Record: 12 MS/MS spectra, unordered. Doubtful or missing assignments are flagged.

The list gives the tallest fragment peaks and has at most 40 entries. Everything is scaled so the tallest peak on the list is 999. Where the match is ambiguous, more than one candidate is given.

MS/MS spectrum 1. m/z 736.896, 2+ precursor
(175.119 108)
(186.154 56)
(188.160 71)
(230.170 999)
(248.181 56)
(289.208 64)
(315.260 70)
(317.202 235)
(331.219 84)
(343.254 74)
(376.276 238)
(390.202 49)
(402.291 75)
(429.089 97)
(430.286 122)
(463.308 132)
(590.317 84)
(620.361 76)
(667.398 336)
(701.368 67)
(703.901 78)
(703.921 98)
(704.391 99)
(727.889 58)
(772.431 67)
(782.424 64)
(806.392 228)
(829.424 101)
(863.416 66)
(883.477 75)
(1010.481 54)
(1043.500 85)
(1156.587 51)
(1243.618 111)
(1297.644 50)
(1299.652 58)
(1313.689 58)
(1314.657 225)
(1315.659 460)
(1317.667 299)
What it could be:
* [+229.1629]-SLC[+57.0215]TDGFSK[+229.1629] [firm, 99%]
Mods: a TMT 6/10/11-plex tag on the N-terminus, carbamidomethylation on C3 and a TMT 6/10/11-plex tag on K9
Cleavages seen: 8 of 8
Precursor neutral mass: 1471.777 Da
Fragment matches: 230.170 (whole tag); 289.208 (a1); 317.202 (b1); 376.276 (y1); 402.291 (a2); 430.286 (b2); 463.308 (y2); 590.317 (b3); 667.398 (y4); 727.889 (precursor-18^2); 782.424 (y5); 806.392 (b5); 863.416 (b6); 883.477 (y6); 1010.481 (b7); 1043.500 (y7); 1156.587 (y8)

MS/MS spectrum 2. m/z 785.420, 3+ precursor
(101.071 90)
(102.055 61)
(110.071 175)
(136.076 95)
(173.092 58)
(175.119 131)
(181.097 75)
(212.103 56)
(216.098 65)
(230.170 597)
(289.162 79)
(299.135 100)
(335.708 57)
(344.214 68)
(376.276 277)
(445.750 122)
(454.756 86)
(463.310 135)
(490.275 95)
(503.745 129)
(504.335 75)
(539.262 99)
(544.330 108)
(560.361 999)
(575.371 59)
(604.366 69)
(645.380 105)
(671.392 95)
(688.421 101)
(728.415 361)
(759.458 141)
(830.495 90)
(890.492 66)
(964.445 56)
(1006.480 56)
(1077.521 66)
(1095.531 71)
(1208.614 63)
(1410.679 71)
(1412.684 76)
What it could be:
* [+229.1629]-TNVTT[+79.9663]PTALSQTAAQPSK[+229.1629] [firm, 98%]
Mods: a TMT 6/10/11-plex tag on the N-terminus, phosphorylation on T5 and a TMT 6/10/11-plex tag on K18
Cleavages seen: 10 of 17
Precursor neutral mass: 2353.238 Da
Fragment matches: 101.071 (imm Q); 173.092 (int(TA)); 216.098 (int(SQ)); 230.170 (whole tag); 335.708 (y4-18^2); 376.276 (y1); 463.310 (y2); 544.330 (b3); 560.361 (y3); 645.380 (b4); 671.392 (y4-17); 688.421 (y4); 728.415 (b5-98); 759.458 (y5); 830.495 (y6); 1006.480 (b7-18); 1077.521 (b8-18); 1095.531 (b8); 1208.614 (b9)

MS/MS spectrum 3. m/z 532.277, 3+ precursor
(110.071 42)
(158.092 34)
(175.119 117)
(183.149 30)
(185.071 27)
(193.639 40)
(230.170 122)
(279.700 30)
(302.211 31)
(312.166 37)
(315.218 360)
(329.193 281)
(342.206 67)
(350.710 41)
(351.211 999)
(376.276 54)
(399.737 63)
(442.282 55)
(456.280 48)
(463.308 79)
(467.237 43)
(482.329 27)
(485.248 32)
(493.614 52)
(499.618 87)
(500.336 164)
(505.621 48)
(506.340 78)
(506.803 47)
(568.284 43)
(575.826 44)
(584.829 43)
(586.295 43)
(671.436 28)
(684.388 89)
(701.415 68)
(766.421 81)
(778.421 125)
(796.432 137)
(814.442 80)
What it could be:
* [+229.1629]-RISDPLTSS[+79.9663]PGR [good, 85%]
* [+229.1629]-RISDPLTS[+79.9663]SPGR [speculative, 15%]
These differ only in where the modification sits.
Mods: a TMT 6/10/11-plex tag on the N-terminus and phosphorylation on S9
Cleavages seen: 7 of 11
Precursor neutral mass: 1593.809 Da
Fragment matches, taking the likeliest candidate: 158.092 (y1-17); 175.119 (y1); 193.639 (b1^2); 230.170 (whole tag); 312.166 (y3-17); 329.193 (y3); 342.206 (b4-18^2); 351.211 (b4^2); 399.737 (b5^2); 456.280 (b6^2); 482.329 (b2-17); 485.248 (y5-98); 499.618 (precursor-98^3); 506.803 (b7^2); 584.829 (b9-98^2); 586.295 (y6-98); 684.388 (b4-17); 701.415 (b4); 796.432 (y8-98)

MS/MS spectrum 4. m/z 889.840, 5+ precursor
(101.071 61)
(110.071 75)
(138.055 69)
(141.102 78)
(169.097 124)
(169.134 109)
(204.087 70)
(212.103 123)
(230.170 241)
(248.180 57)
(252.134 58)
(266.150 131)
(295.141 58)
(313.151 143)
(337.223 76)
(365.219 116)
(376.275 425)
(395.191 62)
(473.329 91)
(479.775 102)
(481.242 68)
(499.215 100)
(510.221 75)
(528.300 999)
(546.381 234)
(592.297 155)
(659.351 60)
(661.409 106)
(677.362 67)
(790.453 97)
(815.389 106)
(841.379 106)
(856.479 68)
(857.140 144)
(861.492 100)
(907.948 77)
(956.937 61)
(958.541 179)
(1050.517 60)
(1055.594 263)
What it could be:
* [+229.1629]-M[+15.9949]SQPGS[+79.9663]PS[+79.9663]PK[+229.1629]TPTPSTPGDTQPNTPAPVPPAEDGIK[+229.1629] [speculative, 20%]
* [+229.1629]-M[+15.9949]SQPGS[+79.9663]PSPK[+229.1629]TPTPSTPGDTQPNT[+79.9663]PAPVPPAEDGIK[+229.1629] [speculative, 10%]
* [+229.1629]-M[+15.9949]SQPGS[+79.9663]PSPK[+229.1629]TPTPST[+79.9663]PGDTQPNTPAPVPPAEDGIK[+229.1629] [speculative, 10%]
* [+229.1629]-M[+15.9949]SQPGS[+79.9663]PSPK[+229.1629]TPT[+79.9663]PSTPGDTQPNTPAPVPPAEDGIK[+229.1629] [speculative, 10%]
These differ only in where the modification sits.
Precursor neutral mass: 4444.164 Da
Fragment matches, taking the likeliest candidate: 101.071 (imm Q); 141.102 (int(PA-28)); 169.097 (int(PA)); 212.103 (int(PN)); 230.170 (whole tag); 266.150 (int(PAP)); 295.141 (int(SQP-18)); 313.151 (int(SQP)); 365.219 (int(PAPV)); 376.275 (y1); 395.191 (int(PPAE)); 479.775 (y7^2); 481.242 (int(PNTPA)); 499.215 (int(PGDTQ)); 510.221 (int(PPAED)); 528.300 (y8^2); 546.381 (y3); 592.297 (b3); 661.409 (y4); 790.453 (y5); 815.389 (b6-98); 861.492 (y6); 956.937 (b13-18^2); 958.541 (y7); 1055.594 (y8)

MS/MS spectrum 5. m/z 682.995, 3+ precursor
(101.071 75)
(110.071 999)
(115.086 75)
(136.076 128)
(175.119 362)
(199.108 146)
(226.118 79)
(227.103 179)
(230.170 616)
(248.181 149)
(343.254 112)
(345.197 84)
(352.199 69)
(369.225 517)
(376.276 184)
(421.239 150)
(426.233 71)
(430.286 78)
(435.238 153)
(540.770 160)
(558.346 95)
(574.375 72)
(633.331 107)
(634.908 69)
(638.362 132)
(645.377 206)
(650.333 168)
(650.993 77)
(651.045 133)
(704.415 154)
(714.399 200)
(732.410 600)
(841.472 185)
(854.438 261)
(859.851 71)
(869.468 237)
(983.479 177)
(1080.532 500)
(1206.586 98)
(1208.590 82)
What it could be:
* [+229.1629]-LSQSSHPESESLS[+79.9663]PPR [good, 85%]
* [+229.1629]-LSQSSHPESES[+79.9663]LSPPR [speculative, 15%]
These differ only in where the modification sits.
Mods: a TMT 6/10/11-plex tag on the N-terminus and phosphorylation on S13
Cleavages seen: 8 of 15
Precursor neutral mass: 2045.963 Da
Fragment matches, taking the likeliest candidate: 101.071 (imm Q); 110.071 (imm H); 175.119 (y1); 199.108 (int(PE-28)); 227.103 (int(PE)); 230.170 (whole tag); 343.254 (b1); 352.199 (y3-17); 369.225 (y3); 426.233 (b6-18^2); 430.286 (b2); 435.238 (b6^2); 540.770 (y10-98^2); 558.346 (b3); 638.362 (y6-98); 645.377 (b4); 650.333 (precursor-98^3); 704.415 (a5); 714.399 (b5-18); 732.410 (b5); 841.472 (a6); 854.438 (y8-98); 869.468 (b6); 983.479 (y9-98); 1080.532 (y10-98)

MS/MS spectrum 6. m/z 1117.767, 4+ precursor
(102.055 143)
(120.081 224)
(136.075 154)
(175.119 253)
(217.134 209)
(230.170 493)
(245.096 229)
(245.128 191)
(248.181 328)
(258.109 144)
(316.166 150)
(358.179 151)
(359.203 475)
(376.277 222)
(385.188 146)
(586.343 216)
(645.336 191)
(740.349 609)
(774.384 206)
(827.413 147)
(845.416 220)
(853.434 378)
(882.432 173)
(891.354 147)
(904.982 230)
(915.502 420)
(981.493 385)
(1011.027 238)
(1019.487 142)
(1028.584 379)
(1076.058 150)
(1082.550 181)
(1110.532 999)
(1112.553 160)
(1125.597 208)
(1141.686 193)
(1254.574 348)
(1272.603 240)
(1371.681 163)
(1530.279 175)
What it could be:
* [+229.1629]-MYTDIQEPM[+15.9949]LNAAQEQFGGNPFASLVSS[+79.9663]PSSAEGTQPSR [fair, 70%]
* [+229.1629]-MYTDIQEPM[+15.9949]LNAAQEQFGGNPFASLVS[+79.9663]SPSSAEGTQPSR [speculative, 15%]
These differ only in where the modification sits.
Precursor neutral mass: 4467.039 Da
Fragment matches, taking the likeliest candidate: 102.055 (imm E); 120.081 (imm F); 136.075 (imm Y); 175.119 (y1); 230.170 (whole tag); 245.096 (int(PM[+15.9949])); 245.128 (y2-17); 258.109 (int(QE)); 316.166 (int(PFA)); 358.179 (int(PM[+15.9949]L)); 359.203 (y3); 645.336 (y6); 740.349 (b4); 774.384 (y7); 827.413 (y8-18); 845.416 (y8); 853.434 (b5); 981.493 (b6); 1019.487 (y10); 1110.532 (b7); 1272.603 (y13-98)

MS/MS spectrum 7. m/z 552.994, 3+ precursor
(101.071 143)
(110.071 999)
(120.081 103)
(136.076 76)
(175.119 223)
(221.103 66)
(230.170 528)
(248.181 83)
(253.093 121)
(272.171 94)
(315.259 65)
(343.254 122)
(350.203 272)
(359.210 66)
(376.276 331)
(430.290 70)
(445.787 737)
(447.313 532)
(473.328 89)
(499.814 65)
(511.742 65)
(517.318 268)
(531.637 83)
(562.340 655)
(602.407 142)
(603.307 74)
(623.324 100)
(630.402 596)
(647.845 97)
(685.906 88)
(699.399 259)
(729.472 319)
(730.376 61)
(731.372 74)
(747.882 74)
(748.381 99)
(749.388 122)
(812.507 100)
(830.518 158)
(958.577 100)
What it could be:
* [+229.1629]-LSSLVTQHDAK[+229.1629] [firm, 99%]
Mods: a TMT 6/10/11-plex tag on the N-terminus and a TMT 6/10/11-plex tag on K11
Cleavages seen: 10 of 10
Precursor neutral mass: 1655.960 Da
Fragment matches: 101.071 (imm Q); 110.071 (imm H); 230.170 (whole tag); 253.093 (int(HD)); 315.259 (a1); 343.254 (b1); 350.203 (y4^2); 376.276 (y1); 430.290 (b2); 447.313 (y2); 517.318 (b3); 562.340 (y3); 602.407 (a4); 630.402 (b4); 699.399 (y4); 729.472 (b5); 812.507 (b6-18); 830.518 (b6); 958.577 (b7)

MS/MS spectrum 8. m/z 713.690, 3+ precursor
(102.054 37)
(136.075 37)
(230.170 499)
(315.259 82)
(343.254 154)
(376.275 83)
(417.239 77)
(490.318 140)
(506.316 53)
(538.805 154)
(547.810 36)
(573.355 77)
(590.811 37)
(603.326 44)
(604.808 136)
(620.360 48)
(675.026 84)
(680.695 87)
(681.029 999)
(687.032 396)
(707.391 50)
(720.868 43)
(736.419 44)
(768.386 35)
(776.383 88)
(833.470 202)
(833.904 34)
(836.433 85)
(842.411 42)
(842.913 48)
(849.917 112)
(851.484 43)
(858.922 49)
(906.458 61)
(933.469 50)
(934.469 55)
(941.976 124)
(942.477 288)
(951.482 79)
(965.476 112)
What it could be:
* [+229.1629]-LYNSEESRPYT[+79.9663]NK[+229.1629] [firm, 98%]
Mods: a TMT 6/10/11-plex tag on the N-terminus, phosphorylation on T11 and a TMT 6/10/11-plex tag on K13
Cleavages seen: 9 of 12
Precursor neutral mass: 2138.048 Da
Fragment matches: 102.054 (imm E); 136.075 (imm Y); 230.170 (whole tag); 315.259 (a1); 343.254 (b1); 376.275 (y1); 417.239 (y5-98^2); 490.318 (y2); 506.316 (b2); 538.805 (y7-98^2); 573.355 (y3-98); 604.808 (b8^2); 620.360 (b3); 681.029 (precursor-98^3); 707.391 (b4); 736.419 (y4-98); 768.386 (y11-98^2); 776.383 (b11-98^2); 833.470 (y5-98); 836.433 (b5); 849.917 (y12-98^2); 965.476 (b6)

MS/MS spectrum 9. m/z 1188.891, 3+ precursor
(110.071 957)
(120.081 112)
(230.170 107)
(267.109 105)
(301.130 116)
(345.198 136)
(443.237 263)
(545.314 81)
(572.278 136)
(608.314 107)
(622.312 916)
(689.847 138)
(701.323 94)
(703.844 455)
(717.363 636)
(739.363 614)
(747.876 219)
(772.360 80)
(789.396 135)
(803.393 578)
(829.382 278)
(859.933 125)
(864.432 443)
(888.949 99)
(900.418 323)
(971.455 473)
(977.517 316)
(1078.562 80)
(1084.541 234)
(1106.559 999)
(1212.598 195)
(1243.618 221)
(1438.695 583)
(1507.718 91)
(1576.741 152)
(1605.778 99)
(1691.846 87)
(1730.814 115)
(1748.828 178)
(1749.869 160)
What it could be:
* [+229.1629]-DSLGDFIEHYAQLGPSS[+79.9663]PEQLAAGAEEGGGPR [good, 90%]
* [+229.1629]-DSLGDFIEHYAQLGPS[+79.9663]SPEQLAAGAEEGGGPR [speculative, 5%]
These differ only in where the modification sits.
Mods: a TMT 6/10/11-plex tag on the N-terminus and phosphorylation on S17
Cleavages seen: 21 of 31
Precursor neutral mass: 3563.651 Da
Fragment matches, taking the likeliest candidate: 110.071 (imm H); 120.081 (imm F); 230.170 (whole tag); 267.109 (int(EH)); 301.130 (int(HY)); 345.198 (b1); 443.237 (y5); 545.314 (b3); 572.278 (y6); 622.312 (b9^2); 701.323 (y7); 703.844 (b10^2); 717.363 (b5); 739.363 (b11^2); 772.360 (y8); 803.393 (b12^2); 829.382 (y9); 859.933 (b13^2); 864.432 (b6); 900.418 (y10); 971.455 (y11); 977.517 (b7); 1078.562 (a8); 1084.541 (y12); 1106.559 (b8); 1212.598 (y13); 1243.618 (b9); 1438.695 (y15); 1507.718 (y16-98); 1605.778 (b12); 1748.828 (y19-98)

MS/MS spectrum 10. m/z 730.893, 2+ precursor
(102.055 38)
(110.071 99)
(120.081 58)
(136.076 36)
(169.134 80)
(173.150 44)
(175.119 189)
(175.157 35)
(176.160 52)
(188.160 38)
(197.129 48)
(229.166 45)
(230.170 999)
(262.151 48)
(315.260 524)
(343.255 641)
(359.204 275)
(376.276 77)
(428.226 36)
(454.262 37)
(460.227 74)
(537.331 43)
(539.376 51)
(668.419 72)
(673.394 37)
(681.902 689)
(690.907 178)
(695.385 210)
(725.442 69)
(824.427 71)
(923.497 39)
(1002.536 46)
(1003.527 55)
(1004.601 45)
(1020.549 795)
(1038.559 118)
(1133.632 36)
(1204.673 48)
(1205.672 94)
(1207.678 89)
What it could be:
* [+229.1629]-IPVEGPLS[+79.9663]PSR [firm, 99%]
Mods: a TMT 6/10/11-plex tag on the N-terminus and phosphorylation on S8
Cleavages seen: 7 of 10
Precursor neutral mass: 1459.771 Da
Fragment matches: 102.055 (imm E); 169.134 (int(PV-28)); 175.119 (y1); 197.129 (int(PV)); 230.170 (whole tag); 262.151 (y2); 315.260 (a1); 343.255 (b1); 359.204 (y3); 428.226 (y4-98); 539.376 (b3); 668.419 (b4); 681.902 (precursor-98^2); 695.385 (y7-98); 725.442 (b5); 824.427 (y8-98); 923.497 (y9-98); 1004.601 (b8-98); 1020.549 (y10-98)

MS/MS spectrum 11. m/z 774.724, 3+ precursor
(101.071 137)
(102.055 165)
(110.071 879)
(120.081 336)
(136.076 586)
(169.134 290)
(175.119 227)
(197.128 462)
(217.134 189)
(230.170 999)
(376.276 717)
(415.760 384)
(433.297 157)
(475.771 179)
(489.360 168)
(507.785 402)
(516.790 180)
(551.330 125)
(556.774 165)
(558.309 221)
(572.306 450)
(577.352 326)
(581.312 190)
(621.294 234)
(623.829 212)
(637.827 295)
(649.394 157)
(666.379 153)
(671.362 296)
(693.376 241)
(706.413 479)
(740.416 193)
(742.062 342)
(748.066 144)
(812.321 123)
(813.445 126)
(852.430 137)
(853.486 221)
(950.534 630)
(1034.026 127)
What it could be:
* [+229.1629]-K[+229.1629]QDS[+79.9663]DEMPFGC[+57.0215]IK[+229.1629] [firm, 99%]
Mods: a TMT 6/10/11-plex tag on the N-terminus, a TMT 6/10/11-plex tag on K1, phosphorylation on S4, carbamidomethylation on C11 and a TMT 6/10/11-plex tag on K13
Cleavages seen: 9 of 12
Precursor neutral mass: 2321.150 Da
Fragment matches: 101.071 (imm Q); 102.055 (imm E); 120.081 (imm F); 230.170 (whole tag); 376.276 (y1); 415.760 (b3^2); 475.771 (y6^2); 489.360 (y2); 507.785 (b5-98^2); 556.774 (b5^2); 572.306 (b6-98^2); 621.294 (b6^2); 637.827 (b7-98^2); 649.394 (y3); 706.413 (y4); 742.062 (precursor-98^3); 853.486 (y5); 950.534 (y6)

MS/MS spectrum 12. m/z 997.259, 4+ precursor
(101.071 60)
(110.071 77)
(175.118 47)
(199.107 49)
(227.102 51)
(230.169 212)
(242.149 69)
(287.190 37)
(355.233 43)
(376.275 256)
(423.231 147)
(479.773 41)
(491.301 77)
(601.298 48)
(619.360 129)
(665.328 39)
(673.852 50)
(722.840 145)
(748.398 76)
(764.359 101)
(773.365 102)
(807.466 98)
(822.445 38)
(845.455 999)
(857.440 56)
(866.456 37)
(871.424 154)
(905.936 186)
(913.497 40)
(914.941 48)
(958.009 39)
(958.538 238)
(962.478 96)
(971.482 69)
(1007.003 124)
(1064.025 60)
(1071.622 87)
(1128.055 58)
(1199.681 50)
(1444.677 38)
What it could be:
* [+229.1629]-GPPTRS[+79.9663]PQAQDTPVSIAGGQTGC[+57.0215]TIQLLPEQDK[+229.1629] [good, 90%]
* [+229.1629]-GPPT[+79.9663]RSPQAQDTPVSIAGGQTGC[+57.0215]TIQLLPEQDK[+229.1629] [speculative, 5%]
These differ only in where the modification sits.
Mods: a TMT 6/10/11-plex tag on the N-terminus, phosphorylation on S6, carbamidomethylation on C23 and a TMT 6/10/11-plex tag on K33
Cleavages seen: 19 of 32
Precursor neutral mass: 3985.007 Da
Fragment matches, taking the likeliest candidate: 101.071 (imm Q); 199.107 (int(PT)); 227.102 (int(PE)); 230.169 (whole tag); 242.149 (int(IQ)); 287.190 (b1); 355.233 (int(IQL)); 376.275 (y1); 423.231 (y5^2); 479.773 (y6^2); 491.301 (y2); 601.298 (b9^2); 619.360 (y3); 665.328 (b10^2); 673.852 (b11-98^2); 722.840 (b11^2); 748.398 (y4); 764.359 (b12-18^2); 773.365 (b12^2); 807.466 (b6-98); 845.455 (y5); 866.456 (y13^2); 871.424 (b14^2); 905.936 (b15-18^2); 914.941 (b15^2); 958.009 (b17-98^2); 958.538 (y6); 962.478 (b16-18^2); 971.482 (b16^2); 1007.003 (b17^2); 1064.025 (b19^2); 1071.622 (y7); 1128.055 (b20^2); 1199.681 (y8); 1444.677 (b11)

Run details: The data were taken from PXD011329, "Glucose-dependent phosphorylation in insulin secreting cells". This one is from Rattus norvegicus. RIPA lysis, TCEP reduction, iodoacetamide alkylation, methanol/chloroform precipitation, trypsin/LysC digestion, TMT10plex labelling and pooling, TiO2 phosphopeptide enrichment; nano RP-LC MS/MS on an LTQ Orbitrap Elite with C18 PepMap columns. Proteins were digested with trypsin. Instrument for these spectra: LTQ Orbitrap Elite.